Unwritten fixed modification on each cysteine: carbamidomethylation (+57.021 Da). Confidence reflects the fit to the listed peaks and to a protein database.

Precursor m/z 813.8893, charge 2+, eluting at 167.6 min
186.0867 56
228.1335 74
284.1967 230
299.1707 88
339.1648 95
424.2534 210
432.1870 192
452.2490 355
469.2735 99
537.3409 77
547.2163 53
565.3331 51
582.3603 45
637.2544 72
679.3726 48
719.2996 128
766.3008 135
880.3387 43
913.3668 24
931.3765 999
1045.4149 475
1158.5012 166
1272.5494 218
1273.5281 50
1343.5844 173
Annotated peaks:
AN internal	186.09
NL internal	228.13
b3	284.20
IAN internal	299.17
y3	432.19
b5-NH3	452.25
b5	469.27
y4	547.22
b6-NH3	565.33
b6	582.36
PDTADH internal	637.25
b7-NH3	679.37
y6	719.30
y8-H2O	913.37
y8	931.38
y9	1045.41
y10	1158.50
y11	1272.55
y12	1343.58
Sequence: LGIANLNPDTADHEF
How sure: very high
Modifications: none
Elemental formula: C71H107N19O25
Theoretical neutral mass: 1625.7686 Da
Precursor mass error: -2.8 ppm
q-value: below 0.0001
Source protein: Imelysin-like domain-containing protein (PP_0913, Q88PD7)
Residues: 429-443

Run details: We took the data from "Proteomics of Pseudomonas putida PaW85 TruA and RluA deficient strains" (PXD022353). The sample is from Pseudomonas putida KT2440. The peptides result from digestion with trypsin. MS/MS acquired on LTQ Orbitrap XL.